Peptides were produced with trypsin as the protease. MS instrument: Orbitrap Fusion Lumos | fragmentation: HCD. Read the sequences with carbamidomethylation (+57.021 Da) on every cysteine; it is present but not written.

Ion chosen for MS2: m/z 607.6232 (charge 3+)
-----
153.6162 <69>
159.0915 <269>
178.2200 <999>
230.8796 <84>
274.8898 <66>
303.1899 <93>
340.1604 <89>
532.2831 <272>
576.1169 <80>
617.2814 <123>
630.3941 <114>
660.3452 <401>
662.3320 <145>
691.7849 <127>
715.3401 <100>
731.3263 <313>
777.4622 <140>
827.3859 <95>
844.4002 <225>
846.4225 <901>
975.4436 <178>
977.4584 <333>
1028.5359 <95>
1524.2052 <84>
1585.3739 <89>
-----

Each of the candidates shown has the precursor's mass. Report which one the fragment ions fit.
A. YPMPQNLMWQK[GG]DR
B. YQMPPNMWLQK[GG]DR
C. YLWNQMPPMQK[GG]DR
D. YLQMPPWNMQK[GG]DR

The peptide is YPMPQNLMWQK[GG]DR (A). The counts of b and y ions that match are 9 for A, 4 for B, 2 for C and 2 for D.

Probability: 0.99
Peaks accounted for: 159.0915 [immonium W], 340.1604 [PQN internal], 532.2831 [y3], 617.2814 [b5], 660.3452 [y4], 715.3401 [y10++], 731.3263 [b6], 827.3859 [b7-NH3], 844.4002 [b7], 846.4225 [y5], 975.4436 [b8], 977.4584 [y6]